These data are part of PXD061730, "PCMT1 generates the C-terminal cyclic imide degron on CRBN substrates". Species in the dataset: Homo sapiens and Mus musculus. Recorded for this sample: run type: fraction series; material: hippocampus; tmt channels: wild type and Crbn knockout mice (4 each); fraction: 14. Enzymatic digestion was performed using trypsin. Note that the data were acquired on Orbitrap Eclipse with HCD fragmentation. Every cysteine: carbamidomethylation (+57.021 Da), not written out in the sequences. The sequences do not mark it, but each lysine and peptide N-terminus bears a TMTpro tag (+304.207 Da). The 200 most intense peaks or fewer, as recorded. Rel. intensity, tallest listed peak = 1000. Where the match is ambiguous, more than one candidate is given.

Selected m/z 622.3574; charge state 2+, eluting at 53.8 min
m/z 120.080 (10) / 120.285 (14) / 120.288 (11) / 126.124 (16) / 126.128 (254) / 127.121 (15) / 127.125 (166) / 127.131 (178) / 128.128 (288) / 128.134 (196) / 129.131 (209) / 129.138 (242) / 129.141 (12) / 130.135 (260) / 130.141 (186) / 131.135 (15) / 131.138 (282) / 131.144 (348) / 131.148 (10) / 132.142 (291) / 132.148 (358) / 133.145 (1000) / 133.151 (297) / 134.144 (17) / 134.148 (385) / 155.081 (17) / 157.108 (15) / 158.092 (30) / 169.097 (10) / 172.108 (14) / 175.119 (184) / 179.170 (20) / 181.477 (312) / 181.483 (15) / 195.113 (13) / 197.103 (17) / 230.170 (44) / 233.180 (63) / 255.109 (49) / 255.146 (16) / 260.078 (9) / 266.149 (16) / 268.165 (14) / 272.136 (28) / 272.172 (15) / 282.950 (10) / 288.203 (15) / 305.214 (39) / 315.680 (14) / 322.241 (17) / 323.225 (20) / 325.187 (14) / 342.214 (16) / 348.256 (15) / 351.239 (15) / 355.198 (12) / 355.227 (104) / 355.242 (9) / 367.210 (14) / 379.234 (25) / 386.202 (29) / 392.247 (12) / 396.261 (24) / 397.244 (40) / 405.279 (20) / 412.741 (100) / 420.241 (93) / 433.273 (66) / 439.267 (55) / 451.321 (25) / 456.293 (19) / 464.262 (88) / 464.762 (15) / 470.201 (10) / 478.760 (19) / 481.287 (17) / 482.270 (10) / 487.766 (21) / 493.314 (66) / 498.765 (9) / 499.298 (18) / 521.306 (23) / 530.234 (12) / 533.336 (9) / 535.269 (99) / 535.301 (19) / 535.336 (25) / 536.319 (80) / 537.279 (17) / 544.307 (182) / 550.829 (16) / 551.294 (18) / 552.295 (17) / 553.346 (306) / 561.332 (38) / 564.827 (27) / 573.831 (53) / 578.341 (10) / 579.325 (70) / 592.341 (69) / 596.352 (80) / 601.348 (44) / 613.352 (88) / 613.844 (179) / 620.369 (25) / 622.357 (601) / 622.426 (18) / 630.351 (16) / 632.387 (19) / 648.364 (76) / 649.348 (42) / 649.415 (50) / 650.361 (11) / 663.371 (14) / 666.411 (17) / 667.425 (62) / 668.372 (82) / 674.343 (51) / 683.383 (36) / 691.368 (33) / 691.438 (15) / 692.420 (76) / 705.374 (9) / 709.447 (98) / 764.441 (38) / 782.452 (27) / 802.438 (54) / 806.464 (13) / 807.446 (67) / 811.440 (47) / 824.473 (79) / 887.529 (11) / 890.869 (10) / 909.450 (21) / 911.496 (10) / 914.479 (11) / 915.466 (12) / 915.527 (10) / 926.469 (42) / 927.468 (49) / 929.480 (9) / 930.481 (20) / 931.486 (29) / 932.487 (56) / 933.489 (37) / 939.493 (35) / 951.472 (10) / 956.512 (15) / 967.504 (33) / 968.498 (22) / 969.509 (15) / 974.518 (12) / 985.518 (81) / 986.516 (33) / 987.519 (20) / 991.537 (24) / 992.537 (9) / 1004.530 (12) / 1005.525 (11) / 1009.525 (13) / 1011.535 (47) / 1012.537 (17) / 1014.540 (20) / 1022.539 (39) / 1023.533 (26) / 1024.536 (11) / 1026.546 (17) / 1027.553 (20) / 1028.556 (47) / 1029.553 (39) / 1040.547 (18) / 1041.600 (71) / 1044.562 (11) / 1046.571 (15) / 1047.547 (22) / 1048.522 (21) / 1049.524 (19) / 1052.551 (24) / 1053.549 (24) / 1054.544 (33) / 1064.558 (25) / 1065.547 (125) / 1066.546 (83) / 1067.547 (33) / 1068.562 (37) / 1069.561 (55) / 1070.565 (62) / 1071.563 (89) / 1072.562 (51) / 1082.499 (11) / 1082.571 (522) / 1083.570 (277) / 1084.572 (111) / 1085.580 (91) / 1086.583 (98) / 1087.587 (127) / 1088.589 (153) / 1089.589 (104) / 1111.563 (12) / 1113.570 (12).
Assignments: 133.145 = tag reporter, 622.357 = precursor++, 134.148 = tag reporter, 132.148 = tag reporter, 131.144 = tag reporter, 553.346 = y5, 133.151 = tag reporter, 132.142 = tag reporter, 128.128 = tag reporter, 131.138 = tag reporter, 130.135 = tag reporter, 126.128 = tag reporter, 129.138 = tag reporter, 129.131 = tag reporter, 128.134 = tag reporter, 130.141 = tag reporter, 175.119 = y1, 613.844 = precursor-NH3++, 127.131 = tag reporter, 127.125 = tag reporter, 355.227 = y6++, 412.741 = y7++, 535.269 = b2, 709.447 = y6, 420.241 = b1, 613.352 = precursor-H2O++, 536.319 = y5-NH3, 824.473 = y7, 692.420 = y6-NH3, 807.446 = y7-NH3, 439.267 = y4-NH3, 674.343 = b3-NH3, 305.214 = tag ion, 939.493 = b6-NH3, 691.368 = b3, 158.092 = y1-NH3, 386.202 = b4-NH3++, 379.234 = int PPAL, 456.293 = y4, 478.760 = b6++, 535.301 = b7++, 134.144 = tag reporter, 266.149 = int PPA, 342.214 = y3-NH3, 126.124 = tag reporter, 131.135 = tag reporter, 956.512 = b6, 127.121 = tag reporter, 288.203 = y2, 157.108 = y1-H2O, 663.371 = a3, 806.464 = y7-H2O, 129.141 = tag reporter, 392.247 = a1, 131.148 = tag reporter
Rank 1: DDRPPALR
ID confidence: near certain
Alternatives: nothing close
Modifications: only the fixed ones; Formula: C47[13C]7H91N15[15N]2O16; Theoretical neutral mass: 1242.7005 Da; Error: -0.2 ppm; Bonds covered: 6 of 7; Species: Mus musculus; Observed mass: 1242.700 Da; Residues whose order the peaks leave open: P5-A6